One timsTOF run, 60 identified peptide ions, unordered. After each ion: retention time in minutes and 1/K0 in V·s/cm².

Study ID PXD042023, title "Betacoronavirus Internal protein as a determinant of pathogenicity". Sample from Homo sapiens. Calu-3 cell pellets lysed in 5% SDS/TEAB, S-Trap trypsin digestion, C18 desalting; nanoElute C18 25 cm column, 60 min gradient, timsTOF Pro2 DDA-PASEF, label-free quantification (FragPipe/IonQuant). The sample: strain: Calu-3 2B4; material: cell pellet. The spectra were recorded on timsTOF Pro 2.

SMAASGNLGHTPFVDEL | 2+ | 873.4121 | 42.7 min | 1.103
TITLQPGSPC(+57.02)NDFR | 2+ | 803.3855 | 34.0 min | 1.042
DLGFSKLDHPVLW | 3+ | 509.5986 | 47.4 min | 0.759
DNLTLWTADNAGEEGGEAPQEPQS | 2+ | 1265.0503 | 44.1 min | 1.271
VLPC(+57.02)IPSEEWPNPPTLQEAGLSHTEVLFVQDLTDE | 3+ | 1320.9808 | 55.7 min | 1.198
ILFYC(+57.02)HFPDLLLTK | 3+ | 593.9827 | 49.5 min | 0.822
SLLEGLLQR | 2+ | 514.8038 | 43.1 min | 0.870
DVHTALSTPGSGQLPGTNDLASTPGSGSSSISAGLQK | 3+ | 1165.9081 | 40.2 min | 1.168
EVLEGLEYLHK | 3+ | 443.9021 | 35.7 min | 0.779
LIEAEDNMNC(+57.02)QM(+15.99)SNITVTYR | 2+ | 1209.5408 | 35.2 min | 1.264
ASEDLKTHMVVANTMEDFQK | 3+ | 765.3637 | 33.1 min | 0.925
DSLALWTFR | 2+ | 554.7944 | 46.8 min | 0.879
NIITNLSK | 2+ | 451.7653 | 26.0 min | 0.804
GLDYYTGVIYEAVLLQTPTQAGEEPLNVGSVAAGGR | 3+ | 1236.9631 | 55.2 min | 1.241
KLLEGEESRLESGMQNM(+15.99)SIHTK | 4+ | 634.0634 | 26.9 min | 0.891
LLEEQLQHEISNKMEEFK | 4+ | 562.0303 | 40.9 min | 0.827
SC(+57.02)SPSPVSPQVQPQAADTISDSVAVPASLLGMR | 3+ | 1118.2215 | 50.8 min | 1.131
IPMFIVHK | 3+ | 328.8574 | 31.1 min | 0.690
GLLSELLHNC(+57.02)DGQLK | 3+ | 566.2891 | 43.1 min | 0.803
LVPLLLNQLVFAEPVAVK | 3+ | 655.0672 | 55.7 min | 0.917
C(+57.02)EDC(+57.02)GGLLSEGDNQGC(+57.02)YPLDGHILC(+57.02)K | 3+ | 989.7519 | 40.8 min | 1.025
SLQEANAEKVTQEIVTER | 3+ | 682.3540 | 34.3 min | 0.950
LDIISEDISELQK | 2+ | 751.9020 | 44.3 min | 1.025
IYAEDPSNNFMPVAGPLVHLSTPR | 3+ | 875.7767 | 46.2 min | 1.001
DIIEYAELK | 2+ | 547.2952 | 44.0 min | 0.892
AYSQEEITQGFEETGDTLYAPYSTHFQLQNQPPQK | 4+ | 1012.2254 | 45.3 min | 1.149
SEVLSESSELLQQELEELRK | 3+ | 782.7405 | 48.6 min | 0.969
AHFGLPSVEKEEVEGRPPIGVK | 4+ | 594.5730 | 33.3 min | 0.921
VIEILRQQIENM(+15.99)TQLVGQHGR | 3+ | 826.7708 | 54.4 min | 0.958
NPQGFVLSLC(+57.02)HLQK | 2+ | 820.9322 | 38.3 min | 1.125
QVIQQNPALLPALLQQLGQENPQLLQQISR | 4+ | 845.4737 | 56.0 min | 1.053
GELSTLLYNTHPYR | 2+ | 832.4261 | 36.6 min | 1.103
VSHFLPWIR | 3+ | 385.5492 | 39.2 min | 0.731
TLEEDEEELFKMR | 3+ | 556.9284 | 40.3 min | 0.876
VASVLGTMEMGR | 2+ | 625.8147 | 36.0 min | 0.930
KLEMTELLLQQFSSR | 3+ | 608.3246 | 46.5 min | 0.817
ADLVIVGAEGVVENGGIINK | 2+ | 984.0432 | 45.7 min | 1.192
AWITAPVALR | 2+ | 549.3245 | 41.0 min | 0.877
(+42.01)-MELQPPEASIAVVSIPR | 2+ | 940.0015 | 52.6 min | 1.278
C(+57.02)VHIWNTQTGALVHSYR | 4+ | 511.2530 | 30.8 min | 0.843
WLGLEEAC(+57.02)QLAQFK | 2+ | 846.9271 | 48.2 min | 1.097
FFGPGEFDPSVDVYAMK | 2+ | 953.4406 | 48.4 min | 1.145
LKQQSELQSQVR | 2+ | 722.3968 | 14.1 min | 1.000
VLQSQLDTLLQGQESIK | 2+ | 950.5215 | 43.3 min | 1.157
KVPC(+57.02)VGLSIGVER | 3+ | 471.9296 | 32.3 min | 0.761
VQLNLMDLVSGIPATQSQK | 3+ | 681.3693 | 51.5 min | 0.992
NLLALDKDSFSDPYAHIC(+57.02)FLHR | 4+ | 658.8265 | 44.4 min | 0.894
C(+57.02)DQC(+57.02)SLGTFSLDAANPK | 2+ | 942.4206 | 38.1 min | 1.129
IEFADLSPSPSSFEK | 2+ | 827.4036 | 42.3 min | 1.050
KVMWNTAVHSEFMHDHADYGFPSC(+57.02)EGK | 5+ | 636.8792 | 34.6 min | 0.884
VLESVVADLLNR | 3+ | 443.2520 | 48.2 min | 0.790
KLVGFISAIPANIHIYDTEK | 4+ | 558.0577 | 43.9 min | 0.880
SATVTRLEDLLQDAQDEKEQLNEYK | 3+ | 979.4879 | 44.0 min | 1.054
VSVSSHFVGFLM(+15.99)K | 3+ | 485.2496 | 36.2 min | 0.767
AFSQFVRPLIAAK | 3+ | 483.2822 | 38.3 min | 0.854
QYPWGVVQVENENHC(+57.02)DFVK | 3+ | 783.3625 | 39.6 min | 0.942
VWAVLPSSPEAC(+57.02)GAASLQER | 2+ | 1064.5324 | 41.8 min | 1.198
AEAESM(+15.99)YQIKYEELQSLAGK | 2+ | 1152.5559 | 37.7 min | 1.238
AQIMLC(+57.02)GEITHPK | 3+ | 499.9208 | 28.0 min | 0.774
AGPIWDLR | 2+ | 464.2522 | 36.8 min | 0.815